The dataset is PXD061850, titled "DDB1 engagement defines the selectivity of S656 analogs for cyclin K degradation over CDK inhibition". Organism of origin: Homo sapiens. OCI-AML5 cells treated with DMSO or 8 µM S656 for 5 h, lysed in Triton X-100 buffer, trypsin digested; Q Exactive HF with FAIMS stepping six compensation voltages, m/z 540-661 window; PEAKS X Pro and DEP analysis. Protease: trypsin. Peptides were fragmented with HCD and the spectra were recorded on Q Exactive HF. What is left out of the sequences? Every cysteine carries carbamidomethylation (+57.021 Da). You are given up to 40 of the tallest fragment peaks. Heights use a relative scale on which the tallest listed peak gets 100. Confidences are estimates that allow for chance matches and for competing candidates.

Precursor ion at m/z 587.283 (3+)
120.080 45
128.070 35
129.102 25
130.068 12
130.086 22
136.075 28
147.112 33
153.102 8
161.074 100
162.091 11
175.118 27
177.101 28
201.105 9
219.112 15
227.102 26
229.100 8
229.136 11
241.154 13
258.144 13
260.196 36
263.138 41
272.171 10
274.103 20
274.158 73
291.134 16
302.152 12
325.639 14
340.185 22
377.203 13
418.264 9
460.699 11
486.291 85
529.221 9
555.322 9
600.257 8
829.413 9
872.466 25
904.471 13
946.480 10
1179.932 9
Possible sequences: {"(+26)-TYSTSFTPMYHAVTK": "35%", "something unlisted": "65%"}
Matched peaks:
immonium F 120.08
b1 128.07
y1-18 129.10
y1-17 130.09
immonium Y 136.08
y1 147.11
a2 263.14
b2 291.13
y4 418.26
int. PMYH 529.22
y5 555.32
int. PMYHA 600.26
y8 946.48